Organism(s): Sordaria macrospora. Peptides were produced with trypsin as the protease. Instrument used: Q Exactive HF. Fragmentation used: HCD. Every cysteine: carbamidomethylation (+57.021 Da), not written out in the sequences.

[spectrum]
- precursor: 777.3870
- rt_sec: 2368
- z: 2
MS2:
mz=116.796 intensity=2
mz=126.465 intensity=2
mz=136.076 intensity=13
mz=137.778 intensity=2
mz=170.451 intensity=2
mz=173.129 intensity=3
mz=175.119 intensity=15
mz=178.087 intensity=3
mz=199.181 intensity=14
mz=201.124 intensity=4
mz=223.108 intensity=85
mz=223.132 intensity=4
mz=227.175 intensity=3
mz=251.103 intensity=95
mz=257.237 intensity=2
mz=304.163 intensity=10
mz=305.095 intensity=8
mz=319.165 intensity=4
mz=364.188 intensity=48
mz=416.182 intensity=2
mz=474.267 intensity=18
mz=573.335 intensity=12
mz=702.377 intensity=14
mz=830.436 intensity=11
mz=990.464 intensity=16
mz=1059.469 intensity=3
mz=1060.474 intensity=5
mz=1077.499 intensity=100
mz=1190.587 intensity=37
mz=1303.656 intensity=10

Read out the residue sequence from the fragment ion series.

For precursor m/z 777.3870 and charge 2+: neutral mass 1552.759 Da.

We read the y series from the C-terminus, starting from water plus a proton (19.018):
y1 175.119: +156.101 = R
y2 304.163: +129.044 = E
y4 474.267: +170.104 = perhaps A + V, or G + L/I (order unknown)
y5 573.335: +99.068 = V
y6 702.377: +129.042 = E
y7 830.436: +128.059 = Q
y8 990.464: +160.028 = C(+57.02)
y9 1077.499: +87.035 = S
y10 1190.587: +113.088 = L/I
y11 1303.656: +113.069 = L/I
Step from the last y ion to MH+: 250.11 = perhaps S + Y (order unknown)

The b ions, taken from the N-terminus, build up from a proton (1.007):
b2 251.103: +250.096 = perhaps S + Y (order unknown)
b3 364.188: +113.085 = L/I

These singly charged ions give only part of the sequence: [250.096 Da]LLSCQEV[170.104 Da]ER. Any L could be I.

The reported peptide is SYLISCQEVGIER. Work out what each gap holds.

SY accounts for the 250.096 gap (calc. 250.095).
GI accounts for the 170.104 gap (calc. 170.106).
Whole peptide: calculated 1552.756 Da, measured 1552.759.

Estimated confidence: 99%
Assignments: imm(Y) = 136.076, internal-IS-CO = 173.129, y1 = 175.119, internal-LI-CO = 199.181, internal-IS = 201.124, a2 = 223.108, internal-LI = 227.175, b2 = 251.103, y2 = 304.163, b3 = 364.188, y4 = 474.267, y5 = 573.335, y6 = 702.377, y7 = 830.436, y8 = 990.464, y9-NH3 = 1060.474, y9 = 1077.499, y10 = 1190.587, y11 = 1303.656